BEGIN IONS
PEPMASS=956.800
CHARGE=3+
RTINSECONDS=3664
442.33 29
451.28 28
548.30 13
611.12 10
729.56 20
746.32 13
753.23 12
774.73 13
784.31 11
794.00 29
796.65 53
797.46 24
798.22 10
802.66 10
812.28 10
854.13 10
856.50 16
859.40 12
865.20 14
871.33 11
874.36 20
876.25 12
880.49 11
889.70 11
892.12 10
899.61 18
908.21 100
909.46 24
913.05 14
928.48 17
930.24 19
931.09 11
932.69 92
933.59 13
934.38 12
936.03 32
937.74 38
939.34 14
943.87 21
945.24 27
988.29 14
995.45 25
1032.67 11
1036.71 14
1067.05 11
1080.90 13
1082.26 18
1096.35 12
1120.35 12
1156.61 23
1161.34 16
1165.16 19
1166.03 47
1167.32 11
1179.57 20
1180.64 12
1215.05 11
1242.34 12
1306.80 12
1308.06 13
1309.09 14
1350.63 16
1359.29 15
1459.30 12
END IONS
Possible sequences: {"[TMTpro]-HPS[Phospho]IETLDSPTGSHVEWC[Carbamidomethyl]K[TMTpro]": "65%", "[TMTpro]-HPSIET[Phospho]LDSPTGSHVEWC[Carbamidomethyl]K[TMTpro]": "15%", "[TMTpro]-HPSIETLDS[Phospho]PTGSHVEWC[Carbamidomethyl]K[TMTpro]": "15%"}
The fragments leave the site open.
Source protein: Phosphatidylinositol-3-phosphate phosphatase MTMR1 (Mtmr1, Q9Z2C4); Residues: 45-63; Species: Mus musculus; Observed mass: 2867.378 Da
Identified fragments for the first candidate: y1 +K[TMTpro] at 451.28 | y8 at 1306.80 | y10^2 +PT at 753.23 | y11^2 +S at 796.65 | y16^2 at 1082.26 | y17^2 +S[Phospho] at 1166.03 | b1 +[TMTpro]-H at 442.33 | b16^2 at 1036.71 | y4-17 at 909.46 | b8-98 at 1179.57 | b17-98^2 at 1080.90 | y12^2 or b13^2 at 854.13 | b8-98 M+1 at 1180.64

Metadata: The sample was sourced from Mus musculus. Urea lysis, reduction/alkylation, Lys-C/trypsin digestion, TMT16plex (heart, kidney) or TMT11plex (liver) labelling with pooled reference channel, Fe-NTA phosphopeptide enrichment; nanoLC on Orbitrap Eclipse/Lumos, SPS-MS3, FAIMS. The peptides result from digestion with trypsin. Ion dissociation was performed by CID. Fragment tolerance: 0.5 m/z.